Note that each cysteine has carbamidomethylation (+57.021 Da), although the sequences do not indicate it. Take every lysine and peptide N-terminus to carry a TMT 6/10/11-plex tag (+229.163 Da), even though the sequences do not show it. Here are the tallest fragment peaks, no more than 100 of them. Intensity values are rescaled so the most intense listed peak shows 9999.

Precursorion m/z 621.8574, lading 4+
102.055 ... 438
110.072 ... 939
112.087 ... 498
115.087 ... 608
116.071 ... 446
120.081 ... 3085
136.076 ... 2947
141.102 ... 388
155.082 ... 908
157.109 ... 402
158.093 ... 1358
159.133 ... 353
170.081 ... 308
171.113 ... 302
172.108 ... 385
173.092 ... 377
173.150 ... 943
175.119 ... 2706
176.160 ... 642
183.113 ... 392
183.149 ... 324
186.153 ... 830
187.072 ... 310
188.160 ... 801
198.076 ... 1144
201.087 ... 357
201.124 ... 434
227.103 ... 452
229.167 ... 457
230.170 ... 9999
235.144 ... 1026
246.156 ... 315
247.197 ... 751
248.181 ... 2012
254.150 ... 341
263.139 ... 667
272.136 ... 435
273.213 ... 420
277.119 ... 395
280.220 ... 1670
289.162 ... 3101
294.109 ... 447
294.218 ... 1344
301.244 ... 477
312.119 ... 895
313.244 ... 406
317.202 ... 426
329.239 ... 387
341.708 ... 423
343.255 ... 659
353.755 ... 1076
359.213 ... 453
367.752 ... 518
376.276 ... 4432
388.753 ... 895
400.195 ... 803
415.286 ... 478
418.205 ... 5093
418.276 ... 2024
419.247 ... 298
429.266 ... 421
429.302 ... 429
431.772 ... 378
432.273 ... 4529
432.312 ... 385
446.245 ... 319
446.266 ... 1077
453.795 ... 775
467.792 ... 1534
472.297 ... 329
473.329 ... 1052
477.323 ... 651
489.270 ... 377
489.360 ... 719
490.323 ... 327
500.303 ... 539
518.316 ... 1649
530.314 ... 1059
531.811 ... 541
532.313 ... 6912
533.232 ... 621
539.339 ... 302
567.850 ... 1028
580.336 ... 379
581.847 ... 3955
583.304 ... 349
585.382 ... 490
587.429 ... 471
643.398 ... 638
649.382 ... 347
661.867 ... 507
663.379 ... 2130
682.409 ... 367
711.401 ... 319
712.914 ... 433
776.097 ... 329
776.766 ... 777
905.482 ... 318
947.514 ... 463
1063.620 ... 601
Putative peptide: KFEAEVYVLGKDEGGR
Probability correct: 0.99
Modifications: only the fixed ones; Monoisotopic mass: 2483.3993 Da; Share of listed intensity explained: 58%; Bonds covered: 13 of 15; Species: Emiliania huxleyi; Observed mass: 2483.400 Da; Order taken from the database: G10-K11
Annotation:
102.055  imm E
112.087  imm R-NH3
120.081  imm F
136.076  imm Y
157.109  y1-H2O
158.093  y1-NH3
171.113  internal LG
173.092  internal EA-CO
175.119  y1
187.072  internal EG
201.087  internal EA
230.170  cleaved tag
235.144  internal VY-CO
263.139  internal VY
272.136  y3-NH3
277.119  internal FE
289.162  y3
294.218  b1²⁺
367.752  b2²⁺
400.195  y4-H2O
415.286  internal GK
418.205  y4
432.273  b3²⁺
467.792  b4²⁺
530.314  internal GKD
532.313  b5²⁺
533.232  y5
580.336  y9²⁺
581.847  b6²⁺
587.429  b1
643.398  internal LGKD
661.867  y10²⁺
663.379  b7²⁺
711.401  y11²⁺
712.914  b8²⁺
947.514  y7
1063.620  b5

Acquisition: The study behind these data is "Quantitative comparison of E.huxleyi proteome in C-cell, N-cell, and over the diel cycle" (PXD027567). Species of origin: Emiliania huxleyi. Peptides were generated by digestion with trypsin. Setup: Q Exactive HF, HCD.